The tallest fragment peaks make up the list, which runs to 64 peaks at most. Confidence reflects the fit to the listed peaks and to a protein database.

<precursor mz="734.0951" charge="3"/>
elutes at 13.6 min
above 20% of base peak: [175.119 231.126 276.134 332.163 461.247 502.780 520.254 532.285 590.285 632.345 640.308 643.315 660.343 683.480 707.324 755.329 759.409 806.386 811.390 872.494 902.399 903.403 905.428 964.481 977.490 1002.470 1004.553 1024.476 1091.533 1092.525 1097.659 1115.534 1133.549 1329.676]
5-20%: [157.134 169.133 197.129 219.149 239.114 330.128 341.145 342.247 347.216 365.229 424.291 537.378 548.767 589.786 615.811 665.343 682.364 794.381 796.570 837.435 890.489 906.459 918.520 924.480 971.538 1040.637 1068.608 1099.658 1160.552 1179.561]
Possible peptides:
1. VKHPSEIVNVGDEIPVKVLK (prob. 0.90)
Modifications: none
Elemental formula: C100H170N26O29
Theoretical neutral mass: 2199.2627 Da
Mass error: +0.3 ppm
Matched intensity: 34%
Backbone bonds with an ion: 6 of 19
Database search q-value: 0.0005
Neutral mass: 2199.263 Da
Annotation:
y6(2+): 342.247
b3-18: 347.216
b3: 365.229
internal-PVKV: 424.291
b9(2+): 502.780
b5-17: 532.285
internal-PVKVL: 537.378
b6-18: 660.343
y6: 683.480
b14(2+): 759.409
y7: 796.570
b8-18: 872.494
y17(2+): 918.520
b9: 1004.553
y9: 1040.637
y10: 1097.659

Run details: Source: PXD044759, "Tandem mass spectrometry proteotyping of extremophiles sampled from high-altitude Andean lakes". Sample details: organism: unclassified Chromatiaceae bacterium; strain: isolate SS13; material: cells. Proteins were digested with trypsin. What were the spectra measured on? Q Exactive HF.